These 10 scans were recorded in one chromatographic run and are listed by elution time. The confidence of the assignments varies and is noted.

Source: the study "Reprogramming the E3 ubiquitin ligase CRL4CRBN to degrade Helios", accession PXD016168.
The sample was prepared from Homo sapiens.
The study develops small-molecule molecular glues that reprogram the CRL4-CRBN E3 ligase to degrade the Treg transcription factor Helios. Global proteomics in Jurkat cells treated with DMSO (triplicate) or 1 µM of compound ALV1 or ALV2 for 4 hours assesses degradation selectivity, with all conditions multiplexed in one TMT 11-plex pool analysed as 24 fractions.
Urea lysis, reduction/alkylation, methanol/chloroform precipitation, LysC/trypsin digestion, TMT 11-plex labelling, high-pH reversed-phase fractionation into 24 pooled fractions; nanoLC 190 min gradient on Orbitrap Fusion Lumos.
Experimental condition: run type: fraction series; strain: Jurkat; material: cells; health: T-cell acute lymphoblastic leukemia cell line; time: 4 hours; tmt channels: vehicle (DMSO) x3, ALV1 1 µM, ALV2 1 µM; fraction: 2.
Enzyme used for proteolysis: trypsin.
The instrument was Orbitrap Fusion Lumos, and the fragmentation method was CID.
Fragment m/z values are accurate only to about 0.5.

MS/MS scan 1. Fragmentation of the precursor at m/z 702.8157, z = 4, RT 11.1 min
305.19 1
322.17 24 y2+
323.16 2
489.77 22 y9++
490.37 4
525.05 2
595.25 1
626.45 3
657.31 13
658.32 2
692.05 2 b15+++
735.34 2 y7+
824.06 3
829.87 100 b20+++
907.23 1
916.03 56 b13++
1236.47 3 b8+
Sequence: (+229.16)-NSC(+57.02)NQC(+57.02)NEPRPEDSRPSGGDFR, 0.60; other, 0.40

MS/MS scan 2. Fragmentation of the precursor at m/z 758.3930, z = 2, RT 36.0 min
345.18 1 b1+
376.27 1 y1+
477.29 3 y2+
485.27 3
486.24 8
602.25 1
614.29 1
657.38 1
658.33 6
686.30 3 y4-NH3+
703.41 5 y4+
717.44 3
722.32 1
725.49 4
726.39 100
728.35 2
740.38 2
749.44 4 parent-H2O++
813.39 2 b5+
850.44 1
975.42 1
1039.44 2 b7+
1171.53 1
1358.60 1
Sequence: (+229.16)-DM(+15.99)SSFPETK(+229.16), 0.90
Source protein: 1-phosphatidylinositol 4,5-bisphosphate phosphodiesterase gamma-1 (PLCG1, P19174)

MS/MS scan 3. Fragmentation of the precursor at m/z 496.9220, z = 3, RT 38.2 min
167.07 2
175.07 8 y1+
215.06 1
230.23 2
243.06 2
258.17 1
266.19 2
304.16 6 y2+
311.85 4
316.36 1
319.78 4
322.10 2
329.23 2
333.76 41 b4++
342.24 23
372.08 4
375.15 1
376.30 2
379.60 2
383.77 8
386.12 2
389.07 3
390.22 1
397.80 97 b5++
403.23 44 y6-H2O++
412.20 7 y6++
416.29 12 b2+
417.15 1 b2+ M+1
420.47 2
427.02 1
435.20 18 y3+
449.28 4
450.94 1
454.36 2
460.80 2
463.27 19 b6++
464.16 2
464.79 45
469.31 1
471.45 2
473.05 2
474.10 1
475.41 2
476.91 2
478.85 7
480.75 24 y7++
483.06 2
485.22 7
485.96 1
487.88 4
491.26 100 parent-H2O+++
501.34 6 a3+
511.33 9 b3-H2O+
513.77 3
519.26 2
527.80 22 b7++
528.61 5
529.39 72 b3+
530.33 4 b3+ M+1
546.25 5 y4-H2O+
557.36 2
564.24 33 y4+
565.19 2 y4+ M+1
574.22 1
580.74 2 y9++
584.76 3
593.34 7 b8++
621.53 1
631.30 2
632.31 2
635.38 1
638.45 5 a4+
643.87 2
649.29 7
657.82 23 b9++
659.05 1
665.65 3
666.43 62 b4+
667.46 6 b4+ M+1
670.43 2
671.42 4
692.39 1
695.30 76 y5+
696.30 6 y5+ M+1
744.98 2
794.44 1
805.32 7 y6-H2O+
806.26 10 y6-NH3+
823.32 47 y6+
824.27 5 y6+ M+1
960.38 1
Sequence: (+229.16)-VSIHQMEMER, 0.99
Source protein: DNA replication complex GINS protein SLD5 (GINS4, Q9BRT9)

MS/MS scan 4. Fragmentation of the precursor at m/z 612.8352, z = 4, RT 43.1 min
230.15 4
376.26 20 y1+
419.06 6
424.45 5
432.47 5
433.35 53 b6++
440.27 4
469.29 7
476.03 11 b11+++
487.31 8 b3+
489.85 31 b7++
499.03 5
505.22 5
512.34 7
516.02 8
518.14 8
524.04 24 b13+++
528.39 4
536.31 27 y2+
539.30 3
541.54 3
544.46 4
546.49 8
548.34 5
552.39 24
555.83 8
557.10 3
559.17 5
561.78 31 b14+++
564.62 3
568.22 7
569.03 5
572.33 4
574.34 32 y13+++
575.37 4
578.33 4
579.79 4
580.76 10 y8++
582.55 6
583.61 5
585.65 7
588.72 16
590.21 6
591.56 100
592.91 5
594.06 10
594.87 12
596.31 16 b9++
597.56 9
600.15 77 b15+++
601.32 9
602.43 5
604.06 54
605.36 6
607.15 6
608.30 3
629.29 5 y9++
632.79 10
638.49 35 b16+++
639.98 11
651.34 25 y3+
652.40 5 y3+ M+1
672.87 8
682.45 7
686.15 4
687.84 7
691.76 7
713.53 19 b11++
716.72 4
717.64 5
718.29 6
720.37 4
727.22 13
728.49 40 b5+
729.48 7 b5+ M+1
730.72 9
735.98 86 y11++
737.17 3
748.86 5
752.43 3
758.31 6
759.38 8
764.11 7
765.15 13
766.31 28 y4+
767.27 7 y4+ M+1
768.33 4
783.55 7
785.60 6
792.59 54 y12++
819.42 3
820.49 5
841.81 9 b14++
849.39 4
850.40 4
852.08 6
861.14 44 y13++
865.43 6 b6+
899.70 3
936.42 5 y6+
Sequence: (+229.16)-GLSLQHIGRPHSGIDDC(+57.02)K(+229.16), 0.99
Source protein: ERI1 exoribonuclease 3 (ERI3, O43414)

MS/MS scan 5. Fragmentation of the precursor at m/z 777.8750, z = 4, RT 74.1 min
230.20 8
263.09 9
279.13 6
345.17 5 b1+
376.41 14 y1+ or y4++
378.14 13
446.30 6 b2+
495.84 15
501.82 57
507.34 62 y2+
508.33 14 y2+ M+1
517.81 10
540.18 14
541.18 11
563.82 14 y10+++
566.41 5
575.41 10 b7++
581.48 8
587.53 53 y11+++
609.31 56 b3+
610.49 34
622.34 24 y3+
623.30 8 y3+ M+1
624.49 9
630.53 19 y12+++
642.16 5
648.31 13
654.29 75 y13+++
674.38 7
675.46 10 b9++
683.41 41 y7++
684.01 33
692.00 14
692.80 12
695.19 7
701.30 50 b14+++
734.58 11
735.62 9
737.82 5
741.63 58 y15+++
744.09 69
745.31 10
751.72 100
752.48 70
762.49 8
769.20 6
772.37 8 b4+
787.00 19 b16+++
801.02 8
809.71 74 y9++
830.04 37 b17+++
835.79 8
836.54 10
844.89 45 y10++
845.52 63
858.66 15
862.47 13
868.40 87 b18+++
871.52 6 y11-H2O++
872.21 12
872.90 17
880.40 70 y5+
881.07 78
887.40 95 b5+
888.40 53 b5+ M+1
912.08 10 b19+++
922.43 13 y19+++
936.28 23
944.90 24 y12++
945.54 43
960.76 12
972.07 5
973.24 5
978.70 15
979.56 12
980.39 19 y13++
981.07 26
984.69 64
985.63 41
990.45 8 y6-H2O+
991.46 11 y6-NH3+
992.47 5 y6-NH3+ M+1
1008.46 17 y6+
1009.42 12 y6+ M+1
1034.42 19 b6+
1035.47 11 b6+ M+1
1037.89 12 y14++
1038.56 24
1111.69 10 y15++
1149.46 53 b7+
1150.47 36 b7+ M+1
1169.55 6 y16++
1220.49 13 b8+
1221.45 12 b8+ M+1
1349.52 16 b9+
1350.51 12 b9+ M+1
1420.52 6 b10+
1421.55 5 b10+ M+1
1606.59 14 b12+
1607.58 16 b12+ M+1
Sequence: (+229.16)-DTYYDFDAEAADHK(+229.16)QEEDMK(+229.16), 0.99
Source protein: Transcription elongation factor SPT6 (SUPT6H, Q7KZ85)

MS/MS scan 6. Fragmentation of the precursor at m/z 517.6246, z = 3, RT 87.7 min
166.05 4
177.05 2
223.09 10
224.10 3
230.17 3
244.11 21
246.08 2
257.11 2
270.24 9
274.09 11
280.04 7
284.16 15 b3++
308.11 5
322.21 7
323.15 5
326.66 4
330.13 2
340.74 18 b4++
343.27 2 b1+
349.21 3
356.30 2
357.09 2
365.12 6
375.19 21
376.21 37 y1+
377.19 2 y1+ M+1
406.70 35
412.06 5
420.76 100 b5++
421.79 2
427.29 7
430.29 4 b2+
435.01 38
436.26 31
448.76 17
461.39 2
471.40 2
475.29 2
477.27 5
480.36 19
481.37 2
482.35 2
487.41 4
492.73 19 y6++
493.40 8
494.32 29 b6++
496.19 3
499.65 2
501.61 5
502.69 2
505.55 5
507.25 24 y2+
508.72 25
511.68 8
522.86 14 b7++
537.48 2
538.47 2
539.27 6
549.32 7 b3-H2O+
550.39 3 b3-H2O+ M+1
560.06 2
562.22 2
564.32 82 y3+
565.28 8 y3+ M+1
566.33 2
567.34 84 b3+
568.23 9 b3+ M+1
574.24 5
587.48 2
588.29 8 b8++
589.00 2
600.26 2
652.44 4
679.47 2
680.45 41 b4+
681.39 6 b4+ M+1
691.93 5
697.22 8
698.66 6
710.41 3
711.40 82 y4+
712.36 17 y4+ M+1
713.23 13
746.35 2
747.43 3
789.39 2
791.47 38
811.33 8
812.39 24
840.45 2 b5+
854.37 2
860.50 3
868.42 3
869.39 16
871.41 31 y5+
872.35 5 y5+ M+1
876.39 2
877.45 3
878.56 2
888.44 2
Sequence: (+229.16)-ISHIC(+57.02)FGMK(+229.16), 0.99
Source protein: DNA-directed RNA polymerase III subunit RPC1 (POLR3A, O14802)

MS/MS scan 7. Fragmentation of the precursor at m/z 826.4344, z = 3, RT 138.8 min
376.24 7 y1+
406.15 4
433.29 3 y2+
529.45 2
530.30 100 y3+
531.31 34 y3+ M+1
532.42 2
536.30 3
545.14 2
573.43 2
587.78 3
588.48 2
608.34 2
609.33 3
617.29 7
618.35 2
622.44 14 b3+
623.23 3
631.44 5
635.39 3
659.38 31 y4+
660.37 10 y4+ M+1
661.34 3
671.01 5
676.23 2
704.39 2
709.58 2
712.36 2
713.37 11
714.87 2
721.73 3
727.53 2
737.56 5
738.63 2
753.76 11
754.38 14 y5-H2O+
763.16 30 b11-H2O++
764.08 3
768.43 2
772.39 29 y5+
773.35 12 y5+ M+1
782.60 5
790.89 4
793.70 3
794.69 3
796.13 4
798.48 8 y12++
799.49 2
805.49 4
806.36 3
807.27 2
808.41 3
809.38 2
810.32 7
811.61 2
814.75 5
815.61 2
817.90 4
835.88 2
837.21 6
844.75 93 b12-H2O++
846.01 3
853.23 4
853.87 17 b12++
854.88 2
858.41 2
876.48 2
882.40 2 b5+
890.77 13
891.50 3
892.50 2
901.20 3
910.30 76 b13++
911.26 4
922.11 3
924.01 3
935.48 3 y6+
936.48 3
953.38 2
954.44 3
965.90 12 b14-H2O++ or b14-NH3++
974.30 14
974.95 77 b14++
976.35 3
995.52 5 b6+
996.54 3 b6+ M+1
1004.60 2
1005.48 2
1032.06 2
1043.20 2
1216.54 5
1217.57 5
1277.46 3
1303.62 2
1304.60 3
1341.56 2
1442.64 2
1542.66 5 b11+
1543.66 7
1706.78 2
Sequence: (+229.16)-YQTPYLSEETTYLEPGK(+229.16), 0.99
Source protein: Centrosomal protein of 152 kDa (CEP152, O94986)

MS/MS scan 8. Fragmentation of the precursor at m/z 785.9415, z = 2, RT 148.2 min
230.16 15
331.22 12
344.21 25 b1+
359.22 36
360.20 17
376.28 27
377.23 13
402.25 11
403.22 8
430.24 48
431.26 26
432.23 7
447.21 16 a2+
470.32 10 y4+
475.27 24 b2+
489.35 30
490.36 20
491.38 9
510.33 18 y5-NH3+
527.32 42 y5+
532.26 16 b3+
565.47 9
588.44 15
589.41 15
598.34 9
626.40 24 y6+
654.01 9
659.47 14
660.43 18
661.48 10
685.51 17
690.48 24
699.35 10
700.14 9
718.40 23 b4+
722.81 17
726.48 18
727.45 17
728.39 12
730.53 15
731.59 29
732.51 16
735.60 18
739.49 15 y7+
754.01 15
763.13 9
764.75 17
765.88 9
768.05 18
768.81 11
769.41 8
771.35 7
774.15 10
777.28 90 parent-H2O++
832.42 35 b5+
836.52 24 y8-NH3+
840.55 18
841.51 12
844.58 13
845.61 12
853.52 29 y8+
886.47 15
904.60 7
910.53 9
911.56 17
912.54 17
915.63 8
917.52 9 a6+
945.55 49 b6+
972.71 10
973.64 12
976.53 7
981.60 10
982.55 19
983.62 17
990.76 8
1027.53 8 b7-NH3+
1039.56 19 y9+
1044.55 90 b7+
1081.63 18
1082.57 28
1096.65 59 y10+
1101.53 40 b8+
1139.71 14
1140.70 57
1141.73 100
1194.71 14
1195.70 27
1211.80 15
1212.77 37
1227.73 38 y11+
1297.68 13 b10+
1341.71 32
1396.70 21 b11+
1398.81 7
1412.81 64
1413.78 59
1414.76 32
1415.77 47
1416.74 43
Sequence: (+229.16)-NMGWNLVGPVVR, 0.99
Source protein: Glomulin (GLMN, Q92990)

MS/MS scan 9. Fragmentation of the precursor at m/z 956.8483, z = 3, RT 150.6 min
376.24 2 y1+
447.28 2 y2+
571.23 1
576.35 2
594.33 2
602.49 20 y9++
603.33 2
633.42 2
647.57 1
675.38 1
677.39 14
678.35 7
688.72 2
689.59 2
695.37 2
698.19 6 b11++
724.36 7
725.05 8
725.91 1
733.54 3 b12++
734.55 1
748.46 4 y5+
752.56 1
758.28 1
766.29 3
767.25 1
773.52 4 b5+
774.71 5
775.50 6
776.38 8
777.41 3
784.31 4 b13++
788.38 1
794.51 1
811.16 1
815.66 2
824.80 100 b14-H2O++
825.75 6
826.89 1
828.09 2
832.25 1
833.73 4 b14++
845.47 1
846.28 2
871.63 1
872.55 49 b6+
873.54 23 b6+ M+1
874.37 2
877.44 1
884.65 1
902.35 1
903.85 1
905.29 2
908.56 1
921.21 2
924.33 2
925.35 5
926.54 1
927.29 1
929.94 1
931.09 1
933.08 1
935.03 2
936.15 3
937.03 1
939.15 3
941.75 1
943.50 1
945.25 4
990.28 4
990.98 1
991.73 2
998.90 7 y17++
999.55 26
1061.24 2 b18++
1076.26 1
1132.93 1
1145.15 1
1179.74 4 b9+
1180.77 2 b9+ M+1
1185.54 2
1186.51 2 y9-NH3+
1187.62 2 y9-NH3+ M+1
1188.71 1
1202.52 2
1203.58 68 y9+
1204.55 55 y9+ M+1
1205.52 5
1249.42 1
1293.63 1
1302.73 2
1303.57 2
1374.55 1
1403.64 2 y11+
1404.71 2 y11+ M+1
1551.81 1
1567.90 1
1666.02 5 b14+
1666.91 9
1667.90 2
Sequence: (+229.16)-LSETIVPPINTATVPDNEDGEAK(+229.16), 0.99
Source protein: SUN domain-containing ossification factor (SUCO, Q9UBS9)

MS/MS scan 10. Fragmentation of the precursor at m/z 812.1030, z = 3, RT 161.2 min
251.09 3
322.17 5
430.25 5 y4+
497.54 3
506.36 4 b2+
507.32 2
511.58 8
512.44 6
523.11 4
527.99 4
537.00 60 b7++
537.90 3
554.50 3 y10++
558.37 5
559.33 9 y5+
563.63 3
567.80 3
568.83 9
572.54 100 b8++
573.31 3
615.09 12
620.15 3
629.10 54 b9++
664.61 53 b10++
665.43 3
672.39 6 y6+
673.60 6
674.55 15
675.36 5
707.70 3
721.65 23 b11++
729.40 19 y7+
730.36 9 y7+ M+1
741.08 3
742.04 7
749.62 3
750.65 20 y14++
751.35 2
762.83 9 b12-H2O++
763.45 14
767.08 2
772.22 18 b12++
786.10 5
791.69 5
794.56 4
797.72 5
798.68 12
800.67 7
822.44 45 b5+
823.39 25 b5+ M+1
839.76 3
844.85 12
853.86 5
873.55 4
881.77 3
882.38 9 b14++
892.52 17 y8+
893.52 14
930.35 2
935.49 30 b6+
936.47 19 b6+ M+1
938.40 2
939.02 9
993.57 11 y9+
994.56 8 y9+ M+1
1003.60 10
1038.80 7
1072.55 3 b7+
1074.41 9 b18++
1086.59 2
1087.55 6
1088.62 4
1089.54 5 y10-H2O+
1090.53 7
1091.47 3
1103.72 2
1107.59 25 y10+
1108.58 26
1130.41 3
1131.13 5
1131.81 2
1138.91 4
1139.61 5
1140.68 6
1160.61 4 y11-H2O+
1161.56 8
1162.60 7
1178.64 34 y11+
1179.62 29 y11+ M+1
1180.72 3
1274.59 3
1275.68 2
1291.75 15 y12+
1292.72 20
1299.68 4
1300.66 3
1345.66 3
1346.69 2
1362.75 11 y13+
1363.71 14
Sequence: (+229.16)-LYSNDIHAIANTYGIEAALR, 0.99
Source protein: DNA-directed RNA polymerase I subunit RPA1 (POLR1A, O95602)